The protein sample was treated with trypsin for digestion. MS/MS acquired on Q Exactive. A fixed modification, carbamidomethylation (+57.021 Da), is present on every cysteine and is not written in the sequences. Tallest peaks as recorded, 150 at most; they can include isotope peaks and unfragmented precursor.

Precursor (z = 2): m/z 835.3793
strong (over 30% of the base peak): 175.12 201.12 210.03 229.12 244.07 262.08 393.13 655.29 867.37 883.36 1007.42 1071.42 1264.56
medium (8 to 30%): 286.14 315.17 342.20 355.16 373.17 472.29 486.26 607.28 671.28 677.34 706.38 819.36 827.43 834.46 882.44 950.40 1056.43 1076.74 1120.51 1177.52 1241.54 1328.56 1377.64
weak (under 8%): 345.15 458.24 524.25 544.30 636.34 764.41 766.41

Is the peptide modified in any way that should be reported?
Yes. Modification entry: oxidation on M8.

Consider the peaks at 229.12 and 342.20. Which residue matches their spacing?
The difference is 113.08, which corresponds to leucine or isoleucine (L/I), residue mass 113.08.

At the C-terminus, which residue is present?
The residue is arginine (R).

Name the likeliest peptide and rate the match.
DILSGIGM[Oxidation]PDMFSDR (fairly confident, 85%); alternatively DILSGIGMPDM[Oxidation]FSDR (doubtful, 15%)

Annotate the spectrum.
175.12 [y1], 524.25 [y4], 655.29 [y5], 867.37 [y7], 1071.42 [y9], 1241.54 [y11], 1328.56 [y12], 229.12 [b2], 342.20 [b3], 486.26 [b5], 950.40 [y8-CH4SO], 1007.42 [y9-CH4SO], 1120.51 [y10-CH4SO], 1177.52 [y11-CH4SO], 1264.56 [y12-CH4SO], 882.44 [b9-H2O], 201.12 [a2], 315.17 [internal SGIG]

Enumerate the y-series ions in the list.
y1, y4, y5, y7, y9, y11 and y12.

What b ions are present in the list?
b2, b3 and b5.

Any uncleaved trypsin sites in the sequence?
There are none.